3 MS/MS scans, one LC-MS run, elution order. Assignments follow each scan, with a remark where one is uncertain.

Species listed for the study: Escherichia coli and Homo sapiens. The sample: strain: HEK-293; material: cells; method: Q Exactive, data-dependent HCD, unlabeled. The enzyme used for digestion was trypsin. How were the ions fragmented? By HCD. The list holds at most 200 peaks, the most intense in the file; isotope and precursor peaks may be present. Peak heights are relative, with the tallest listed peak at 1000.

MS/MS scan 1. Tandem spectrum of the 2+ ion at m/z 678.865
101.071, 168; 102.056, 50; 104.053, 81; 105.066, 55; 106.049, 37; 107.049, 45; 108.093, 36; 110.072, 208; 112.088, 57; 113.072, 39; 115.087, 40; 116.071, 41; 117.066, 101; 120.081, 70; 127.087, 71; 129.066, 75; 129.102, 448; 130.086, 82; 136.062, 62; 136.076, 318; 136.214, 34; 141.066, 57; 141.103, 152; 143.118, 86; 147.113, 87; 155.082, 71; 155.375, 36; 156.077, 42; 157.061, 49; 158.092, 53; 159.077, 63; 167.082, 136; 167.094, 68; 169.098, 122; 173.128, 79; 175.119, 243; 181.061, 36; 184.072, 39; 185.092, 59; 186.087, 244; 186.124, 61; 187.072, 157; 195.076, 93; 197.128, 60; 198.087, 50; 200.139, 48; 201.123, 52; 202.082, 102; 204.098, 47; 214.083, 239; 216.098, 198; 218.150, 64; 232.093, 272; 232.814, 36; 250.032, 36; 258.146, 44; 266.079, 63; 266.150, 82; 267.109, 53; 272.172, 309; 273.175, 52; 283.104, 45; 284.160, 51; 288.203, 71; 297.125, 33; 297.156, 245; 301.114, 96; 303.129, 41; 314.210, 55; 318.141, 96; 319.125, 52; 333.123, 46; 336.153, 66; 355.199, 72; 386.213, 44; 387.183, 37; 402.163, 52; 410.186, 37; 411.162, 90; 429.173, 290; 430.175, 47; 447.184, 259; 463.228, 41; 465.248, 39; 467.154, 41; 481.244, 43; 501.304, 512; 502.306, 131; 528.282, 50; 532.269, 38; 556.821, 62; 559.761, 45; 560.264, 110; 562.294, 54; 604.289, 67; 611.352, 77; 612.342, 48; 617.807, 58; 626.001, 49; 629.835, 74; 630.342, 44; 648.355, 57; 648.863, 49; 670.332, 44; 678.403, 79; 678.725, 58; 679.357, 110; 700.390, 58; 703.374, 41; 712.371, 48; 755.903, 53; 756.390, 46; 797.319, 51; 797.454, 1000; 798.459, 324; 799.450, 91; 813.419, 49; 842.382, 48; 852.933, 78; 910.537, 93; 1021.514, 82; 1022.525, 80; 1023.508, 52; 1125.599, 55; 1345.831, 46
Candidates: {"[+57.0215]-SSSQIPAQPSVAK": 0.75}
Matched peaks: y8 797.454, y5 501.304, y1-18 129.102, y8 iso1 798.459, b4-18 429.173, b2 232.093, b4 447.184, internal PAQ 297.156, b2-18 214.083, immonium Q 101.071, y5 iso1 502.306, b5 560.264, a1 117.066, b3-18 301.114, y9 910.537, y1 147.113, internal PSV-18 266.150, y1-17 130.086, y6-18 611.352, internal PSVA 355.199, y2 218.150, y2-17 201.123, b3 319.125, internal PSV 284.160, y6-17 612.342, y2-18 200.139, a2 204.098, b4-18 iso1 430.175, internal SVA 258.146, internal PAQPS 481.244, internal SSQ 303.129, a5 532.269

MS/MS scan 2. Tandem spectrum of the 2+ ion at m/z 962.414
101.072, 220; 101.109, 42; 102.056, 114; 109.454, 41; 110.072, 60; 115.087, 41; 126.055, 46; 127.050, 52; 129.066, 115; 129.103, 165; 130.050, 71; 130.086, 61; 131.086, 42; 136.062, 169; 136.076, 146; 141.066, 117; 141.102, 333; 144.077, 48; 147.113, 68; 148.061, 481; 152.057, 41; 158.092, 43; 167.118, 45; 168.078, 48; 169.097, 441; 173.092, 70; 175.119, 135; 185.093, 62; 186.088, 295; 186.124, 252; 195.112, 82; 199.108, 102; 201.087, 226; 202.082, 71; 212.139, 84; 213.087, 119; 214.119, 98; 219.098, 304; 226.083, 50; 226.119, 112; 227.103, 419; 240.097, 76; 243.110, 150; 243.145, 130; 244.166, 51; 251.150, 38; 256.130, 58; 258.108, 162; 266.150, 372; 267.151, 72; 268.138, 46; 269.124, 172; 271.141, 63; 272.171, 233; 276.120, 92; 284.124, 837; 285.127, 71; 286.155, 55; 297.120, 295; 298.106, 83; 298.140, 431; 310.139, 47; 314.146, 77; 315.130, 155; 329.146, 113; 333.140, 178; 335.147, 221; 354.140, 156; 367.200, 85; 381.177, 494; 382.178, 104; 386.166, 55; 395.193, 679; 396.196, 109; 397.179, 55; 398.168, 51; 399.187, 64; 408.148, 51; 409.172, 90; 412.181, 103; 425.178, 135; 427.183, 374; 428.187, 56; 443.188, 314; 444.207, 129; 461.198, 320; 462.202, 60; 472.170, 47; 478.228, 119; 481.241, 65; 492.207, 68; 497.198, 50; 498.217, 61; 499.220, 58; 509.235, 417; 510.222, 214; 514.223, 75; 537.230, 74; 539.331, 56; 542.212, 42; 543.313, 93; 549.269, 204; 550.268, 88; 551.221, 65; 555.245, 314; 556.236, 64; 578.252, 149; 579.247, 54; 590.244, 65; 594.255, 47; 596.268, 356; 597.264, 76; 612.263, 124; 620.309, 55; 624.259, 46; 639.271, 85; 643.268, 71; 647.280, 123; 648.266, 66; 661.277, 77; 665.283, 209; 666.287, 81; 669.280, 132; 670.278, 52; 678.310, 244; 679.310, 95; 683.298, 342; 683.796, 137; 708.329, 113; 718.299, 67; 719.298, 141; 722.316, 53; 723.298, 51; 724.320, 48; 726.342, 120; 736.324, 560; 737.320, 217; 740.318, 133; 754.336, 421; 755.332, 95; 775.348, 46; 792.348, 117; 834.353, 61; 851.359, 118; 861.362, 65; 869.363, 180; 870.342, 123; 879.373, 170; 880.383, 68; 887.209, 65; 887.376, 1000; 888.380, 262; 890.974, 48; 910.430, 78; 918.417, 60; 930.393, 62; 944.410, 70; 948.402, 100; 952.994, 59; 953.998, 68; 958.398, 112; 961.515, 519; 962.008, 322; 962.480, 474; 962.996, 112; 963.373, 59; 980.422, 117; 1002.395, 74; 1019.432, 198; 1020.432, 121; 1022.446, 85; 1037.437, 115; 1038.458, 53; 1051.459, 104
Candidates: {"[+26.0157]-AADPPAENSSAPEAEQGGAE": 0.90}
Monoisotopic mass: 1922.8130 Da | Bonds covered: 17 of 19 | Taxon: Homo sapiens
Matched peaks: y9 887.376, b3 284.124, internal PPAE 395.193, b4 381.177, y1 148.061, b2 169.097, internal PAE 298.140, internal PPAEN 509.235, internal PEAE 427.183, internal PPA 266.150, internal PPAENS 596.268, a2 141.102, y5 461.198, y5-18 443.188, y2 219.098, internal GGA 186.088, y9 iso1 888.380, b7 678.310, y2-18 201.087, immonium Q 101.072, b6 549.269, b11-18 1019.432, y9-18 869.363, y4 333.140, b9 879.373, y3-18 258.108, y4-18 315.130, internal QGG 243.110, internal PEAEQG 612.263, y9-17 870.342, b11-18 iso1 1020.432, b5 478.228, b8 792.348, immonium E 102.056, internal AEQ 329.146, y10 958.398, internal PPAE iso1 396.196, b4 iso1 382.178, internal PAEN 412.181, b10-18 948.402, b7 iso1 679.310, y3 276.120, b6 iso1 550.268, internal QGGA 314.146, y7 661.277, internal PPA iso1 267.151, b3 iso1 285.127, y1-18 130.050, y7-18 643.268, b9 iso1 880.383, y6 590.244, b9-18 861.362, y5 iso1 462.202, a3 256.130, internal PEAE iso1 428.187, internal AEQG 386.166, internal DPP 310.139

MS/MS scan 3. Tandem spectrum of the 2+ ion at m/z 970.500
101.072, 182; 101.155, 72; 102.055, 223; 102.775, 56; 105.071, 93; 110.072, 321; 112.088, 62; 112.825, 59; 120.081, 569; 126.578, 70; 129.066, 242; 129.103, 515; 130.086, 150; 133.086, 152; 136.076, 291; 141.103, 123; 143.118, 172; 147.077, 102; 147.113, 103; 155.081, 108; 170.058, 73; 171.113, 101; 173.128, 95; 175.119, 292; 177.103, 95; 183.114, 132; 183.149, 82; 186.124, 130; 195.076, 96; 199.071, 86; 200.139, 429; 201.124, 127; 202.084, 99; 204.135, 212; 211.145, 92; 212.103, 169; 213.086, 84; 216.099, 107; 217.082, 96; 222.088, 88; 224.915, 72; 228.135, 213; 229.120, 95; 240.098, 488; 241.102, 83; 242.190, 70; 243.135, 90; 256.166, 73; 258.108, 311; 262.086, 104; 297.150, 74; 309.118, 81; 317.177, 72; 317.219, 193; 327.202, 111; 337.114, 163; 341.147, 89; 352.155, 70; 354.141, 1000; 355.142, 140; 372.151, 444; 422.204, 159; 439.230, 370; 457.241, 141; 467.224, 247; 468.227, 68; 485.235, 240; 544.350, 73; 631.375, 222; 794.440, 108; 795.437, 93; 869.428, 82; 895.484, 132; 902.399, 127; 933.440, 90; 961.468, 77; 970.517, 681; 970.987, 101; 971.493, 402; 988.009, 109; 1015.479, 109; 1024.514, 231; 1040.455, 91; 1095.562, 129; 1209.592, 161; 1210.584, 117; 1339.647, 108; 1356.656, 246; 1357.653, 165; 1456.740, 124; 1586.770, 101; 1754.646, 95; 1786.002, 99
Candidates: no peptide assigned